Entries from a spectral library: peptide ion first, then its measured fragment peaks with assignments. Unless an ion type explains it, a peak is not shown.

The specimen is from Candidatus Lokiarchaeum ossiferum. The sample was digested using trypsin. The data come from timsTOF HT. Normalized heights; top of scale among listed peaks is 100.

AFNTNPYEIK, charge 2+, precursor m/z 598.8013
262.119;7.7 "FN internal"
389.239;9.8 "y3"
390.163;26.4 "PYE internal"
434.202;16.4 "b4"
480.743;7.2 "y8-H2O(2+)"
503.249;12.9 "PYEI internal"
552.302;17.9 "y4"
554.775;6.4 "y9-NH3(2+)"
563.281;6.0 "y9(2+)"
649.355;77.9 "y5"
763.401;45.6 "y6"
791.334;8.5 "b7-NH3"
846.434;7.3 "y7-H2O"
864.446;30.5 "y7"
920.373;6.6 "b8-NH3"
961.454;7.4 "y8-NH3"
978.486;100.0 "y8"
1032.470;6.1 "b9-H2O"
Reliability: firm, 99%

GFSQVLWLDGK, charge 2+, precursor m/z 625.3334
205.097;4.5 "b2"
216.098;16.5 "SQ internal"
319.158;22.9 "y3"
363.167;4.5 "FSQ internal"
432.251;13.2 "y4"
502.223;4.6 "b5-NH3"
514.291;5.3 "y9-H2O(2+)"
514.779;12.9 "y9-NH3(2+)"
519.255;6.6 "b5"
528.283;7.9 "LWLD internal"
615.322;5.8 "b6-NH3"
616.330;14.8 "p-H2O(2+)"
618.325;55.7 "y5"
632.341;6.3 "b6"
713.403;4.3 "y6-H2O"
731.407;100.0 "y6"
800.409;4.4 "b7-H2O"
830.480;30.1 "y7"
914.464;5.5 "b8-NH3"
958.536;9.8 "y8"
1045.573;31.3 "y9"
Reliability: firm, 99%

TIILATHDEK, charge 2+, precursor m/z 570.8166
187.144;2.4 "a2"
215.142;2.3 "b2"
276.153;4.6 "y2"
310.150;1.9 "ATH internal"
328.217;15.8 "b3"
407.206;8.7 "y7(2+)"
425.175;4.8 "ATHD internal"
441.303;2.1 "b4"
463.753;15.0 "y8(2+)"
483.181;2.3 "THDE internal"
528.244;18.0 "y4"
613.386;2.5 "b6"
629.288;29.0 "y5"
700.326;47.3 "y6"
795.387;5.8 "y7-H2O"
796.375;1.9 "y7-NH3"
813.407;84.3 "y7"
865.474;8.6 "b8"
908.478;3.3 "y8-H2O"
926.496;100.0 "y8"
Reliability: firm, 99%